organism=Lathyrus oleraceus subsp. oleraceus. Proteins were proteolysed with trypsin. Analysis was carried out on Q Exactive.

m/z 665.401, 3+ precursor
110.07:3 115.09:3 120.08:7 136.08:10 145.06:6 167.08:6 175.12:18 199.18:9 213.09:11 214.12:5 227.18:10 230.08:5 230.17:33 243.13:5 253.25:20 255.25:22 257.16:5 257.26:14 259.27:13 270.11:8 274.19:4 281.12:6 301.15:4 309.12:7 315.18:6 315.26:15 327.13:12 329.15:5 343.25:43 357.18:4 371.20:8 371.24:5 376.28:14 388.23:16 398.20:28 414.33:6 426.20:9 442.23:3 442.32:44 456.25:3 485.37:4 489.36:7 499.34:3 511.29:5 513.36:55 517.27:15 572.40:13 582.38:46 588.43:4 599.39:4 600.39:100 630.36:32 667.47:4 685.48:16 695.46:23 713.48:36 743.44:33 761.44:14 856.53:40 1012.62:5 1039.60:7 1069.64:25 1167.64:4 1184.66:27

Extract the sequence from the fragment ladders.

The precursor's neutral mass is 1993.181 Da, given m/z 665.401 and charge 3+.

y series, C-terminal end first, starting from the mass of water plus a proton (19.018):
y1 175.12: +156.10 = R
y2 274.19: +99.07 = V
y3 388.23: +114.04 = N
y4 517.27: +129.04 = E
y5 630.36: +113.09 = L/I
y6 743.44: +113.08 = L/I
y7 856.53: +113.09 = L/I
y ion 1012.62: +156.09 = a gap that fits R, or G + V (order open)
y ion 1069.64: +57.02 = G
y ion 1184.66: +115.02 = a gap consistent with D
MH+ - last y ion: 809.53 = residues not identified by this step

b series from the N-terminal end, starting value H+ (1.007):
b1 343.25: +342.24 = L/I with the terminal +229.16
b2 442.32: +99.07 = V
b3 513.36: +71.04 = A
b4 600.39: +87.03 = S
b5 713.48: +113.09 = L/I
b ion 1039.60: +326.12 = a gap consistent with Y + Y

The complement of y 1184.66 lies 97.06 from b 713.48: P
The complement of y 1012.62 lies 57.02 from b 1039.60: G
The complement of y 856.53 lies 99.07 from b 1039.60: V

Together the steps give [TMT6plex]-LVASLP<115.02>GGVLLLENVR, with each open stretch written as its mass. L = Leu or Ile.

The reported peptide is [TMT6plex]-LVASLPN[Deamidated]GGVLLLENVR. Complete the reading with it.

N[Deamidated] accounts for the 115.02 gap (calc. 115.027).
Peptide mass: 1993.177 Da (calculated).

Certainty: 99%
Ion assignments:
m/z 175.12: y1
m/z 274.19: y2
m/z 388.23: y3
m/z 517.27: y4
m/z 630.36: y5
m/z 743.44: y6
m/z 856.53: y7
m/z 1012.62: y9
m/z 1069.64: y10
m/z 1184.66: y11
m/z 343.25: b1
m/z 442.32: b2
m/z 513.36: b3
m/z 600.39: b4
m/z 713.48: b5
m/z 1039.60: b9
m/z 257.16: y2-NH3
m/z 371.20: y3-NH3
m/z 1167.64: y11-NH3
m/z 582.38: b4-H2O
m/z 695.46: b5-H2O
m/z 315.26: a1
m/z 414.33: a2
m/z 485.37: a3
m/z 572.40: a4
m/z 685.48: a5
m/z 199.18: internal-LL-CO
m/z 213.09: internal-PN[Deamidated]
m/z 214.12: internal-NV
m/z 227.18: internal-LL
m/z 230.08: internal-N[Deamidated]GG
m/z 243.13: internal-LE
m/z 270.11: internal-PN[Deamidated]G
m/z 327.13: internal-PN[Deamidated]GG
m/z 329.15: internal-N[Deamidated]GGV
m/z 357.18: internal-LEN
m/z 426.20: internal-PN[Deamidated]GGV
m/z 456.25: internal-LENV
m/z 230.17: tag ion